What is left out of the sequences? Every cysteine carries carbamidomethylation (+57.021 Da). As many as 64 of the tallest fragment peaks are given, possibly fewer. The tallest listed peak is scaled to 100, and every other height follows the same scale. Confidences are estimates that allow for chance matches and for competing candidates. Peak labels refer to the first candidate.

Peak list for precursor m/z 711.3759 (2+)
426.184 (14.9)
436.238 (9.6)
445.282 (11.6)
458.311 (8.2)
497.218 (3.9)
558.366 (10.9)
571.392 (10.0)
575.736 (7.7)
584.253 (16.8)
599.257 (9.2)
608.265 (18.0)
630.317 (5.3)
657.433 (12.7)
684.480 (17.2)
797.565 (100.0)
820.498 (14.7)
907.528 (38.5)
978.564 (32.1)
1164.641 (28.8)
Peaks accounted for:
y4: 445.28
y5 +L: 558.37
y6 +V: 657.43
y7 +Y: 820.50
y8 +S: 907.53
y9 +A: 978.56
y10 +W: 1164.64
b3-H2O: 426.18
b4-H2O: 497.22
b5-H2O: 584.25
Proposed sequence: EQWASYVLNAIK (confidence 99%)
Modified residues: none; Chemical formula: C66H100N16O19; Precursor mass error: +1.5 ppm; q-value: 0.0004; Observed mass: 1420.737 Da; Order taken from the database: E1-Q2, N9-K12

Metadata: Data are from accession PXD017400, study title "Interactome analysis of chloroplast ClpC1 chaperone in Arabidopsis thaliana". The specimen is from Arabidopsis thaliana. The sample: material: rosette leaf, StrepTactin affinity eluate. The protease here was trypsin. Analysis was carried out on Q Exactive.